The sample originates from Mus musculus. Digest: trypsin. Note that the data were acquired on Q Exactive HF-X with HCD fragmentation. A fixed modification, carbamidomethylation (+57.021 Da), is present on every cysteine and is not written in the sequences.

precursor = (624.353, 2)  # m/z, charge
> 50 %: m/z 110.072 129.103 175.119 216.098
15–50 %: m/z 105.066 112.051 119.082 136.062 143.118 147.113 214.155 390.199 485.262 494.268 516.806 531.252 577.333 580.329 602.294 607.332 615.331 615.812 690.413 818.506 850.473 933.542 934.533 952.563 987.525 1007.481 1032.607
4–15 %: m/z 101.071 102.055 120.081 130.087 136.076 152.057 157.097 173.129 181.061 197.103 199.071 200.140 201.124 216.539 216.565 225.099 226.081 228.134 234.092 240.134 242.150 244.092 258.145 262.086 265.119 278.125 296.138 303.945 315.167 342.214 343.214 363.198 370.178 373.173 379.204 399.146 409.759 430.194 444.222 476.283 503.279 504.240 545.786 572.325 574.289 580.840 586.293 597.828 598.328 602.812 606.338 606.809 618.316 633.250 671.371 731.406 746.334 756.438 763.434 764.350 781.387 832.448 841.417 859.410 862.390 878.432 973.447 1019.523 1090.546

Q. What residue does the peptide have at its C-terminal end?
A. R, arginine.

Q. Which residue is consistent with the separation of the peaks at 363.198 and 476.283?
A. The step is 113.085; leucine or isoleucine (L/I) has residue mass 113.084 and matches it.

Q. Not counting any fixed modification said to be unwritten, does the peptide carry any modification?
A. Negative.

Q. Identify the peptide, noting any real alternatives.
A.
1) SQVDKLTLTSR (0.99)

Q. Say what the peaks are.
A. 101.07 (imm(Q)) | 175.12 (y1) | 199.07 (b2-NH3) | 216.10 (b2) | 315.17 (b3) | 363.20 (y3) | 409.76 (y7²⁺) | 430.19 (b4) | 476.28 (y4) | 485.26 (b9-NH3²⁺) | 516.81 (y9²⁺) | 572.33 (y10-NH3²⁺) | 577.33 (y5) | 580.84 (y10²⁺) | 671.37 (b6) | 690.41 (y6) | 818.51 (y7) | 933.54 (y8) | 1032.61 (y9)
Further peaks fit a co-eluting peptide: TCHSFIINEK (2+, m/z 624.81): 147.11 (y1) | 262.09 (b2) | 390.20 (y3) | 399.15 (b3) | 633.25 (b5) | 746.33 (b6) | 763.43 (y6) | 850.47 (y7) | 859.41 (b7) | 987.53 (y8)